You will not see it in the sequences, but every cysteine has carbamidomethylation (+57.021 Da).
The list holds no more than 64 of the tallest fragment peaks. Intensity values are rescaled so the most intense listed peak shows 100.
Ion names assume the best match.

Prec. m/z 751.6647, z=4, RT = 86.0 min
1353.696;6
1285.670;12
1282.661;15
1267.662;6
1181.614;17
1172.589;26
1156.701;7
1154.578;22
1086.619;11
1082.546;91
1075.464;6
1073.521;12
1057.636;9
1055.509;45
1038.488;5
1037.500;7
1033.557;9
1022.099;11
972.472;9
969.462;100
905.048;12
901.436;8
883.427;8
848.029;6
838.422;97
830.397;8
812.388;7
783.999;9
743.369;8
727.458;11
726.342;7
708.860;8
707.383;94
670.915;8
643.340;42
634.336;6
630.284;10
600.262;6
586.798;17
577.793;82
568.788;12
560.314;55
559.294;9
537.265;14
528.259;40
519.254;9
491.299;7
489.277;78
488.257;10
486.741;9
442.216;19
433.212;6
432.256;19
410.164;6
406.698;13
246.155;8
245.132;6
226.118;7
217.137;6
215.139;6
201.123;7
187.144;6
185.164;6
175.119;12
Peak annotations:
y9	1057.636
y10 +V	1156.701
y12²⁺ +AI	670.915
y13²⁺ +L	727.458
y14²⁺ +L	783.999
y15²⁺ +Q	848.029
y16²⁺ +N	905.048
y18²⁺ +SF	1022.099
y19²⁺ +E	1086.619
b6-H2O	600.262
Call: SSQESVTLESFNQLLAIVGKLELNQKK
P(correct): 0.90
PTMs: none
Theoretical neutral mass: 3002.6288 Da
Cleavages seen: 9 of 26
Taxon: Drosophila melanogaster
Neutral mass: 3002.630 Da

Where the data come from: Derived from Drosophila melanogaster. The sample: material: ovary; genotype: transgenic Zucchini-TurboID; treatment: bait: Zucchini-TurboID; extract: streptavidin-enriched biotinylated peptides. The proteins were cleaved with trypsin. Instrument used: Orbitrap Eclipse. Fragmentation used: HCD.